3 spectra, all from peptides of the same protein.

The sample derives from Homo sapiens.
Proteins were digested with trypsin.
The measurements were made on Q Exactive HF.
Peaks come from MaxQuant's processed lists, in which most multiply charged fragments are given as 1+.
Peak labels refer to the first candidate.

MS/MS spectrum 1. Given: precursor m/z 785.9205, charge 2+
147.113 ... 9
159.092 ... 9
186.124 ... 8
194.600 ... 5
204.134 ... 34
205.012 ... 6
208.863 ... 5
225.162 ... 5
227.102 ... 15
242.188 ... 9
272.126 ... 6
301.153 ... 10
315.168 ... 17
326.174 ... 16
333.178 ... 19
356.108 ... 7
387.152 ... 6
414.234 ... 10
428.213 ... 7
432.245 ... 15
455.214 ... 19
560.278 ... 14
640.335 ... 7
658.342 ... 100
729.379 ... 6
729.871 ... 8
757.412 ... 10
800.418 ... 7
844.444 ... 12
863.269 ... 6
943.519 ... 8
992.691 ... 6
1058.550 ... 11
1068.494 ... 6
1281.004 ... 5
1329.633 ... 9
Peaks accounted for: 147.113 [y1], 204.134 [y2], 333.178 [y3], 432.245 [y4], 658.342 [y6], 757.412 [y7], 844.444 [y8], 943.519 [y9], 1058.550 [y10], 729.379 [y14²⁺], 242.188 [b2], 414.234 [b4], 186.124 [y2-H2O], 315.168 [y3-H2O], 640.335 [y6-H2O], 225.162 [b2-NH3], 227.102 [internal-PE], 272.126 [internal-GDV], 301.153 [internal-KGD], 326.174 [internal-VPE], 387.152 [internal-GDVD], 455.214 [internal-PEVE]
Possible peptides:
1. IKGDVDVSVPEVEGK (firm, 99%)

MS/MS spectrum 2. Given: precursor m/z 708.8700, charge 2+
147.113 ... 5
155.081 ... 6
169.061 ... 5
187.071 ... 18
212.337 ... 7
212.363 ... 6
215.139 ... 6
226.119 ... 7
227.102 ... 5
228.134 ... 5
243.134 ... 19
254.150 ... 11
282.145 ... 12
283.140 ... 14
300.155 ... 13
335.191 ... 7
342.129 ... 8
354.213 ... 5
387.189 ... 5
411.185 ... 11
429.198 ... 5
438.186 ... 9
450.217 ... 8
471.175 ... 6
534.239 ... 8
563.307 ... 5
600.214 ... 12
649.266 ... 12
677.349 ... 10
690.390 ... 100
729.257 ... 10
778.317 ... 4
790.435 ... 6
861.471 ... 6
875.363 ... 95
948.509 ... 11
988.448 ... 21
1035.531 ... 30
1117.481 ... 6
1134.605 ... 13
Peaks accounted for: 147.113 [y1], 335.191 [y3], 450.217 [y4], 563.307 [y5], 677.349 [y6], 790.435 [y7], 861.471 [y8], 948.509 [y9], 1035.531 [y10], 1134.605 [y11], 155.081 [b2], 283.140 [b3]
Possible peptides:
1. GPQVSSALNLDTSK (firm, 99%)

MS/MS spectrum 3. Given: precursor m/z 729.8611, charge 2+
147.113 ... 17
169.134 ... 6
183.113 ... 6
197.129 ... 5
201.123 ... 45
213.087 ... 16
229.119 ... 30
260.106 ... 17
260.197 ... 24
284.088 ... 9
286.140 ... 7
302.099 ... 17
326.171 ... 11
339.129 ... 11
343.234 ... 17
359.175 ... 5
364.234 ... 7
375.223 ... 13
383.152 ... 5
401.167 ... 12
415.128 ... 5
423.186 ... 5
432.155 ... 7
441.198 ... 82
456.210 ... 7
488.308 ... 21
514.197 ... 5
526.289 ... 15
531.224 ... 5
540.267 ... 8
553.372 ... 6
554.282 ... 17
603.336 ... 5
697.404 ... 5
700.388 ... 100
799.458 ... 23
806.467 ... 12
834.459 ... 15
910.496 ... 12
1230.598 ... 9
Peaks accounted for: 147.113 [y1], 260.197 [y2], 375.223 [y3], 488.308 [y4], 603.336 [y5], 700.388 [y6], 799.458 [y7], 1230.598 [y11], 229.119 [b2], 286.140 [b3], 401.167 [b4], 910.496 [y8-NH3], 383.152 [b4-H2O], 514.197 [b5-H2O], 201.123 [a2], 169.134 [internal-VP-CO], 197.129 [internal-VP], 213.087 [internal-PD], 260.106 [internal-MQ], 284.088 [internal-EGD-H2O], 302.099 [internal-EGD], 326.171 [internal-PDL], 359.175 [internal-MQV], 432.155 [internal-GDMQ], 441.198 [internal-PDLD], 554.282 [internal-PDLDI]
Possible peptides:
1. VEGDMQVPDLDIK (firm, 99%)

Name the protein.
Neuroblast differentiation-associated protein AHNAK (AHNAK, Q09666).